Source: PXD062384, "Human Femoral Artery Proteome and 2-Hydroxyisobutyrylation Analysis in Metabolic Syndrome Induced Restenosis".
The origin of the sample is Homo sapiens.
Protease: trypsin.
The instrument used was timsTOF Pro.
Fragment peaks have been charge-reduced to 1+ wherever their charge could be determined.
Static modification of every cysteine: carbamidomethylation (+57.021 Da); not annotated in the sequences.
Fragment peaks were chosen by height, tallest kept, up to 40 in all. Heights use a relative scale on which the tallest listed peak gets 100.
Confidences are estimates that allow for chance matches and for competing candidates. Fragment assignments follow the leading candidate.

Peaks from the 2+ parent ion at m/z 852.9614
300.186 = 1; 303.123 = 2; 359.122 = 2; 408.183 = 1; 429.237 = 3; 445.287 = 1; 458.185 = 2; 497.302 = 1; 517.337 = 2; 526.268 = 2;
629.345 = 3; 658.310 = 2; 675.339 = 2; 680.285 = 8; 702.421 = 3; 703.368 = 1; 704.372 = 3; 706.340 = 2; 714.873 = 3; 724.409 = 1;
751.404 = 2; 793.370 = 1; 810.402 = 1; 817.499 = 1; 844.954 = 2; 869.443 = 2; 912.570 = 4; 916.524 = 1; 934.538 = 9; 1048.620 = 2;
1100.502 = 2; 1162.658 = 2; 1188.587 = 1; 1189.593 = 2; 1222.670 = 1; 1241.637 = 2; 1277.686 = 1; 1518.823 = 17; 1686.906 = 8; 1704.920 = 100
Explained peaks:
mz,ion
517.337,y5
702.421,y7 +QG
1162.658,y11
703.368,y14²⁺ +EGG
1518.823,y15 +L
300.186,b3 +SVL
429.237,b4 +E
680.285,b7 +GGD(na)
793.370,b8 +I
1188.587,b12
751.404,y15-NH3²⁺
1704.920,parent
1189.593,b12 M+1
Proposed peptide: SVLEGGDIPLQGLSGLK with a sodium ion in place of a proton (+21.982 Da); the site is not settled 90%
Neutral mass: 1703.908 Da